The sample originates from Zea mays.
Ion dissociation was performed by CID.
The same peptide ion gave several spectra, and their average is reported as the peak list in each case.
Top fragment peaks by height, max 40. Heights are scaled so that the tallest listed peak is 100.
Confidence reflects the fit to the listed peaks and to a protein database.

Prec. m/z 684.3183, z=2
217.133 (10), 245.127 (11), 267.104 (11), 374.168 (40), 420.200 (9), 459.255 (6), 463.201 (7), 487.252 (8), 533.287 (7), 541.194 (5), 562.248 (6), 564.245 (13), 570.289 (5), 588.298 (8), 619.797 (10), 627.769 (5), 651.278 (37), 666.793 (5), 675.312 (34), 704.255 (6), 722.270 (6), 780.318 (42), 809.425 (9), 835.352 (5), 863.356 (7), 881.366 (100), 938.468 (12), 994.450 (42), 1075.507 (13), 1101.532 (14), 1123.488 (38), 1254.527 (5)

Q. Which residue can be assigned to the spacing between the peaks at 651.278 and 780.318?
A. The gap amounts to 129.040; the matching residue is glutamate (E) at residue mass 129.043.

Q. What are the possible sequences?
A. LMEITESTQC(cam)R (confidence 0.99)

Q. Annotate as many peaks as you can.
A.
ion	m/z
y3	463.201
y4	564.245
y5	651.278
y6	780.318
y7	881.366
y8	994.450
y9	1123.488
y9^2	562.248
y10	1254.527
y10^2	627.769
b2	245.127
b3	374.168
b4	487.252
b5	588.298
y7-18	863.356
b5-18	570.289
a2	217.133
a4	459.255

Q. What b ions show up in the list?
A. b2, b3, b4 and b5.

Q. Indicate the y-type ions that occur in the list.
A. y3, y4, y5, y6, y7, y8, y9 and y10.

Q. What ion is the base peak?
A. The peak at m/z 881.366 comes from y7, that is, the last 7 residues (TESTQCR), charge 1+.